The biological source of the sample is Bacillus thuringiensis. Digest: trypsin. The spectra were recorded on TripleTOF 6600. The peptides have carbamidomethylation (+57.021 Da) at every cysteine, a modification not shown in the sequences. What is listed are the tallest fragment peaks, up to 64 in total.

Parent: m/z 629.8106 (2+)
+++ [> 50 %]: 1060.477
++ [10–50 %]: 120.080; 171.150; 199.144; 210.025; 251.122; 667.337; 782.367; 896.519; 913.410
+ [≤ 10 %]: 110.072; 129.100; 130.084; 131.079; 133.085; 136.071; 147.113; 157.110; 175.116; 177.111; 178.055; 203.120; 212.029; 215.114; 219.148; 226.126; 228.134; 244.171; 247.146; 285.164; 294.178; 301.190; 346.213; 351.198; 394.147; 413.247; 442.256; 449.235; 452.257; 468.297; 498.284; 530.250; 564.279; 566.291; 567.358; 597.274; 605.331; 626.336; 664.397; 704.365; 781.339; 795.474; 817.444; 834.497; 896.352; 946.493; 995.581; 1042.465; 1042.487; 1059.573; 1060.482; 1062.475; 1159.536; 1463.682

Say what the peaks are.
147.113: y1
294.178: y2
351.198: y3
452.257: y4
566.291: y5
667.337: y6
782.367: y7
913.410: y8
1060.477: y9
1159.536: y10
199.144: b2
346.213: b3
130.084: y1-NH3
1042.465: y9-H2O
171.150: a2
219.148: VF-CO internal
247.146: VF internal
120.080: imm(F)

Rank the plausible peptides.
VVFMDTNTGFK, 0.99

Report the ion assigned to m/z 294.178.
The peak at m/z 294.178 is assigned to y2, which represents the last 2 residues (FK), charge 1+.

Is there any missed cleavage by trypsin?
No, none.

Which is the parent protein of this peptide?
Large ribosomal subunit protein bL31B (rpmE2, Q6HAV2), residues 12 to 22.

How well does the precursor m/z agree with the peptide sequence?
The calculated m/z is 629.8105, so the error is +0.2 ppm.